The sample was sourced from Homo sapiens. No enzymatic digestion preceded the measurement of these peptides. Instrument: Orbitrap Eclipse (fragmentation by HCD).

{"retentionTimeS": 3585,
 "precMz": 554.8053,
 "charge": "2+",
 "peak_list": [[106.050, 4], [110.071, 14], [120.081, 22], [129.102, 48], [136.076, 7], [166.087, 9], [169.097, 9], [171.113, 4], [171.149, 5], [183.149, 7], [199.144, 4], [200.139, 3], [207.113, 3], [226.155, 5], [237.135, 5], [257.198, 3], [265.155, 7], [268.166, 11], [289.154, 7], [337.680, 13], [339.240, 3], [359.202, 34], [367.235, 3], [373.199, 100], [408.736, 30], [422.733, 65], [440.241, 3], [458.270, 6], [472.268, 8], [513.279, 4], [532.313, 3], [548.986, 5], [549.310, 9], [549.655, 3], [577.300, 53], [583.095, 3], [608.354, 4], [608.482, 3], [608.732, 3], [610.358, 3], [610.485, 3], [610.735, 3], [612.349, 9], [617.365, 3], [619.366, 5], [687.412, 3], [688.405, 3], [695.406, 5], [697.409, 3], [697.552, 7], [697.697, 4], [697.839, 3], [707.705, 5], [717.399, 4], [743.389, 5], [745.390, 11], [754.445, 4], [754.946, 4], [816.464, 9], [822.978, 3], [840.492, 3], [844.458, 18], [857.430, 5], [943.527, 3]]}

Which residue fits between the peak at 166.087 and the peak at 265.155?
The spacing comes out at 99.068. That corresponds to valine (V), residue mass 99.068.

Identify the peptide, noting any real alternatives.
RPWHPAVVF
Probability: 0.99
Not ruled out: none in contention

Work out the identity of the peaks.
373.199 (b(6)++); 422.733 (b(7)++); 577.300 (b(4)+); 120.081 (Imm-F); 844.458 (b(7)+); 110.071 (Imm-H); 337.680 (b(5)++); 268.166 (PAV internal); 745.390 (b(6)+); 169.097 (PA internal); 816.464 (a(7)+); 166.087 (y(1)+); 472.268 (b(8)++); 289.154 (b(4)++); 265.155 (y(2)+); 237.135 (b(2)-NH3+); 171.149 (VV-CO internal); 171.113 (AV internal); 717.399 (a(6)+); 199.144 (VV internal); 367.235 (PAVV internal); 943.527 (b(8)+); 440.241 (b(3)+); 532.313 (y(5)+)

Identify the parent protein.
P2Y purinoceptor 11 (P2RY11, Q96G91), residues 59 to 67.

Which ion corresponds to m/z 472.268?
That's b(8)++ at m/z 472.268, in other words the first 8 residues (RPWHPAVV), charge 2+.

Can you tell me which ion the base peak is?
m/z 373.199 is identified as b(6)++, representing the first 6 residues (RPWHPA), charge 2+.